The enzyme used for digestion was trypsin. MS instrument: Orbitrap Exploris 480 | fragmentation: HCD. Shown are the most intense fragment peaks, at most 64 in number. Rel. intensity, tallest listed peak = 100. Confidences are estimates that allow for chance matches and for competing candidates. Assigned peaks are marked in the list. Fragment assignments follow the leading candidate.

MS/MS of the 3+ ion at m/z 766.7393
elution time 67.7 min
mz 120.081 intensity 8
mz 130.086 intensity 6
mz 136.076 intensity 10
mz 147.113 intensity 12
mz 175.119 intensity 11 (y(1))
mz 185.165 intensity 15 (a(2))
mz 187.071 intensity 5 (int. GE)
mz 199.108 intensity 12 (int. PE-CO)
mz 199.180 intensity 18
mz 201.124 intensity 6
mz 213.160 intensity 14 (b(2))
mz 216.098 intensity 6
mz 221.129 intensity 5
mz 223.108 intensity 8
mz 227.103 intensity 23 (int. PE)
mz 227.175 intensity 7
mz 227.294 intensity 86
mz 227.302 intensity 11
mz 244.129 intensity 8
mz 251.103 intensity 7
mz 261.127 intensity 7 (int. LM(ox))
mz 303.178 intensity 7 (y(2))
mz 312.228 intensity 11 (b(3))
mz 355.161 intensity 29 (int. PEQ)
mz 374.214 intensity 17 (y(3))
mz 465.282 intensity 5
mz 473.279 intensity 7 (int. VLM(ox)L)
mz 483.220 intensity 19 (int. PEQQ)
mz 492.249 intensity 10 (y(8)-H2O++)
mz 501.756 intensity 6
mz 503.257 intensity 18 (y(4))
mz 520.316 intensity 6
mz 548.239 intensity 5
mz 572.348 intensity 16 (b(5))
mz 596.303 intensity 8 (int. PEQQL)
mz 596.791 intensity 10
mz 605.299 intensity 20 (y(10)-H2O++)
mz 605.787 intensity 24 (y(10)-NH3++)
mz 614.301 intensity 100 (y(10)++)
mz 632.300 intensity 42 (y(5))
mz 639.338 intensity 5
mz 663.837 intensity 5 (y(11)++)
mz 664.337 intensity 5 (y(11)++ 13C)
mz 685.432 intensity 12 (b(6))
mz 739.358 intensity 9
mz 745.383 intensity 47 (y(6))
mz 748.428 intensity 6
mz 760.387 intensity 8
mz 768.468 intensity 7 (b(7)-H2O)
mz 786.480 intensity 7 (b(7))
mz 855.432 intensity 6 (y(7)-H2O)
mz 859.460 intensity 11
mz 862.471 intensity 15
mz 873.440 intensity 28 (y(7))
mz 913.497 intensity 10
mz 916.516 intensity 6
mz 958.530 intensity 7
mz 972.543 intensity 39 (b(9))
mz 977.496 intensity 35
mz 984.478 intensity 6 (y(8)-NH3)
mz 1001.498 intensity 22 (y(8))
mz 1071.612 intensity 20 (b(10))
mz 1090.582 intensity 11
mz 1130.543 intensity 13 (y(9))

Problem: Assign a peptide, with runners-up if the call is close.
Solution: IVVLM(ox)LTGEVPEQQLEEAQR, 99%
Likely interfering peptide: IITHPNFNGNTLDNDIM(ox)LIK [z=3] - y(1) 147.113, b(2) 227.175, b(4) 465.282, y(4) 520.316, y(6) 748.428, y(7) 862.471, y(8) 977.496, y(9) 1090.582